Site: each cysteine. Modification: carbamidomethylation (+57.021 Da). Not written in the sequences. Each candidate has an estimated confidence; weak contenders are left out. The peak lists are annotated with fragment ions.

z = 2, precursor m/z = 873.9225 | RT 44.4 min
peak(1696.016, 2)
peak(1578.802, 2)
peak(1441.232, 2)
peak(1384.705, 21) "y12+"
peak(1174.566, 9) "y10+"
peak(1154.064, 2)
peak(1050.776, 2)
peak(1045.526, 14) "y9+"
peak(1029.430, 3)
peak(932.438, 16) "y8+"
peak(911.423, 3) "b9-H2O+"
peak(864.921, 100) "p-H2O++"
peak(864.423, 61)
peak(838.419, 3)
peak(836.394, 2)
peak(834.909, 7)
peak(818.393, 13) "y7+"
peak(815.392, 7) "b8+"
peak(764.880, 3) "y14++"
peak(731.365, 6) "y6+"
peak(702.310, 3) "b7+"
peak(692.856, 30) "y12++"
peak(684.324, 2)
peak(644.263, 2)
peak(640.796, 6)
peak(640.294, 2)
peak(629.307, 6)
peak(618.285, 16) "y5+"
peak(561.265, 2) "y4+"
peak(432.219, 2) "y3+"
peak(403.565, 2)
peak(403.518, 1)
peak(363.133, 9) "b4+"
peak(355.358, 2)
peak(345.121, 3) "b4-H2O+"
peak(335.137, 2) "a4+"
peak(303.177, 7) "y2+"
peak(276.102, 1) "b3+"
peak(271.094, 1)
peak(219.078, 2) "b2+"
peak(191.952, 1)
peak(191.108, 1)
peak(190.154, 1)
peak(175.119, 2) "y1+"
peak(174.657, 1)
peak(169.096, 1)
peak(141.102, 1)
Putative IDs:
#1 MSGSPLELNSLGEEQR 0.90
Mods: none
Monoisotopic mass: 1745.8254 Da
Mass error: +2.9 ppm
Explained intensity: 69%
Cleavages seen: 13 of 15
From protein: Cadherin-8 (CDH8, P55286)
Measured neutral mass: 1745.830 Da
Residues whose order the peaks leave open: M1-S2, P5-L6

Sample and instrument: Organism of origin: Homo sapiens. Precursors were fragmented using HCD.